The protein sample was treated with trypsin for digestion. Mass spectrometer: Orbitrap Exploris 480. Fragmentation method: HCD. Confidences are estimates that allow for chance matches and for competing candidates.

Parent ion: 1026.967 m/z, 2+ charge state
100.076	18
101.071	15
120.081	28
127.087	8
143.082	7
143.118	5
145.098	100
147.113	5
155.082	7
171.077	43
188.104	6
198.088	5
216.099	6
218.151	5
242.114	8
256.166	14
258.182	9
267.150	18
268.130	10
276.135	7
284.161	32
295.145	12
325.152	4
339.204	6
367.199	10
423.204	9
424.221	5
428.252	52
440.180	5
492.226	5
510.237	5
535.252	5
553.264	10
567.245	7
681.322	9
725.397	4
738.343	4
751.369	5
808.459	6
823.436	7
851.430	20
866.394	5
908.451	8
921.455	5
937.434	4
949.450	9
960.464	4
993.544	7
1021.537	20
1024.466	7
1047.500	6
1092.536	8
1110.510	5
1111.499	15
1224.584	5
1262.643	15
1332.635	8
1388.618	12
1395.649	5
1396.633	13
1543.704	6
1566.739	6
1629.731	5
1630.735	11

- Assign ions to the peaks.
  * 101.071 = immonium Q
* 120.081 = immonium F
* 147.113 = y(1)
* 218.151 = y(2)
* 267.150 = a(2)
* 295.145 = b(2)
* 423.204 = b(3)
* 492.226 = b(4)-H2O
* 510.237 = b(4)
* 567.245 = y(5)
* 751.369 = y(7)
* 866.394 = y(8)
* 937.434 = y(9)
* 960.464 = y(10)-CH4SO
* 1024.466 = y(10)
* 1047.500 = y(11)-CH4SO
* 1111.499 = y(11)
* 1224.584 = y(12)
* 1332.635 = y(14)-CH4SO
* 1396.633 = y(14)
* 1543.704 = y(15)
* 1566.739 = y(16)-CH4SO
* 1630.735 = y(16)

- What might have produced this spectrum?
  FFQSFGDLSSADAIM(+15.99)SN(+0.98)AK 0.95

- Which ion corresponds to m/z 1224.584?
  Assignment for m/z 1224.584: y(12), i.e. the last 12 residues (LSSADAIMSNAK), charge 1+.